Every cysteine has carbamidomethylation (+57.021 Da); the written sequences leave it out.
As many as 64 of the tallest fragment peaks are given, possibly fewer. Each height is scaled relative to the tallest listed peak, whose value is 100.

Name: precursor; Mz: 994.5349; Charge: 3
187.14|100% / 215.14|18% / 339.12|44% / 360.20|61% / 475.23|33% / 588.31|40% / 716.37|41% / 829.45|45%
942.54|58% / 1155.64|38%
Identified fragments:
187.14	a_2
360.20	y_3
942.54	y_8
829.45	y_7
716.37	y_6
588.31	y_5
1155.64	y_10
475.23	y_4
215.14	b_2
First choice: TIEDLKGQIVNLTTDNANVLLQIDNAR
Reliability: 0.90
Mods: none
Theoretical neutral mass: 2980.5829 Da
Explained intensity: 91%
Backbone bonds with an ion: 8 of 26
Protein: Keratin, type I cytoskeletal 10 (Krt10, Q6IFW6)

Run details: Organism(s): Rattus norvegicus. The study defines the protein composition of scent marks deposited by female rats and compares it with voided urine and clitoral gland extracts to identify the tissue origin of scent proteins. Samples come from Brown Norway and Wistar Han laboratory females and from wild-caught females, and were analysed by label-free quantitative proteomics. Experimental condition: method: nanoLC-MS/MS, data-dependent acquisition, label-free. The digesting enzyme was trypsin.